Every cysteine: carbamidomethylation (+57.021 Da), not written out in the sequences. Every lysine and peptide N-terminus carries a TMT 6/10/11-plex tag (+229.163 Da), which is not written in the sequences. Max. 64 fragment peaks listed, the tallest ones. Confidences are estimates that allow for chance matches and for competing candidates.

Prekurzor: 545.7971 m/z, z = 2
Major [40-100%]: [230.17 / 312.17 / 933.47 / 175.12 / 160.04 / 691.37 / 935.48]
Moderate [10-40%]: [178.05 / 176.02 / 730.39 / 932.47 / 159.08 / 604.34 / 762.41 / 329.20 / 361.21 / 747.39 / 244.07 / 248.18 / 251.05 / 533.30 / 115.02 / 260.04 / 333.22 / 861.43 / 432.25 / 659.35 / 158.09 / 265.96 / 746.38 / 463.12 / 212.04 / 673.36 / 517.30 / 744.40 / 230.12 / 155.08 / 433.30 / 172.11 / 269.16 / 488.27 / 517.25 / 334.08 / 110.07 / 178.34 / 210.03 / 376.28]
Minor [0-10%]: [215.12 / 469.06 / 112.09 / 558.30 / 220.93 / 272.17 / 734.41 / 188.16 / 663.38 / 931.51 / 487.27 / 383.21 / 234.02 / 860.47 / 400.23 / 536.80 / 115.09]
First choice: MATASAPGR 99%
Modified residues: only the fixed ones
Formula: C42[13C]4H80N13[15N]O14S
Monoisotopic mass: 1089.5804 Da
Error: -0.7 ppm
Cleavages seen: 7 of 8
From protein: Fibulin-7 (FBLN7, Q53RD9)
Location: 357-365
Taxon: Homo sapiens
Order not shown by the fragments: P7-G8
Ions assigned:
Imm-R-NH3 112.09
y1-NH3 158.09
y1 175.12
y2-NH3 215.12
int. ASA 230.12
intact tag 230.17
y3-NH3 312.17
y3 329.20
a1 333.22
b1 361.21
y4-NH3 383.21
y4 400.23
b2 432.25
y5 487.27
b3 533.30
prec-H2O++ 536.80
y6 558.30
b4 604.34
y7 659.35
a5 663.38
b5-H2O 673.36
b5 691.37
y8 730.39
a6 734.41
b6-H2O 744.40
b6 762.41

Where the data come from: Species listed for the study: Homo sapiens and Rattus norvegicus. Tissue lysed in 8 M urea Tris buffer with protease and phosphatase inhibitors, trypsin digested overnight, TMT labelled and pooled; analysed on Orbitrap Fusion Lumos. Proteins were digested with trypsin. MS/MS on Orbitrap Fusion Lumos, fragmentation by HCD.